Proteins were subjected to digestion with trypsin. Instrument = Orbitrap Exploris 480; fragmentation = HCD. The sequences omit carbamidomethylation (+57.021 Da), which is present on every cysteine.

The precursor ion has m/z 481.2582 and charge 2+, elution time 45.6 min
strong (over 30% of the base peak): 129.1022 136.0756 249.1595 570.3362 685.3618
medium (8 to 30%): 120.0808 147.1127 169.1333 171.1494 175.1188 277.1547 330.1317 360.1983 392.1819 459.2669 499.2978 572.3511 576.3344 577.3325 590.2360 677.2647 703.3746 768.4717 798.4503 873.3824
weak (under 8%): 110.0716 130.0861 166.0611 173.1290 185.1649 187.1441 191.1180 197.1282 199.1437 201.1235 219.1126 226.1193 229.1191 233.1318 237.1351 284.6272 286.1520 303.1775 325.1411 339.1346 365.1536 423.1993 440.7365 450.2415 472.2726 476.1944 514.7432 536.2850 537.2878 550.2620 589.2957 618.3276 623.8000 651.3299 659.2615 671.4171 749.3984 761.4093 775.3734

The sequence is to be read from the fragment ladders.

The precursor is at m/z 481.2582, its charge is 2+, and its neutral mass is 960.502 Da.

Stepping through the y ions from the C-terminus, beginning from water plus a proton (19.018):
y1 175.1188: +156.1010 = R
y2 303.1775: +128.0587 = Q
y4 499.2978: +196.1203 = a gap that could be P + V
y5 570.3362: +71.0384 = A
y6 685.3618: +115.0256 = D
y7 798.4503: +113.0885 = L/I
From the final y ion to the full peptide (MH+): 163.06 = Y

The b ions, taken from the N-terminus, build up from a proton (1.007):
b2 277.1547: +276.1474 = a gap that could be L/I + Y
b3 392.1819: +115.0272 = D

What the steps support is YLDA{196.1203}QR; they leave the rest open. Each L may be isoleucine.

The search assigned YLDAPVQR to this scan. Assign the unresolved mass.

Gap 196.1203 -> PV (196.121)
Total: 960.503 Da calculated, 960.502 Da from the precursor.

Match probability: 99%
Assignments:
- 175.1188: y1
- 303.1775: y2
- 499.2978: y4
- 570.3362: y5
- 685.3618: y6
- 798.4503: y7
- 277.1547: b2
- 392.1819: b3
- 286.1520: y2-NH3
- 249.1595: a2
- 169.1333: int. PV-CO
- 197.1282: int. PV
- 201.1235: int. LD-CO
- 229.1191: int. LD
- 136.0756: Y immonium
Apparently also in the isolation window: RGDM(+15.99)NSPVLVGGAR, charge 3, m/z 482.25; its peaks: y4 360.1983, y5 459.2669, b4 476.1944, y6 572.3511, b5 590.2360, y7 671.4171, b6 677.2647, y8 768.4717, b8 873.3824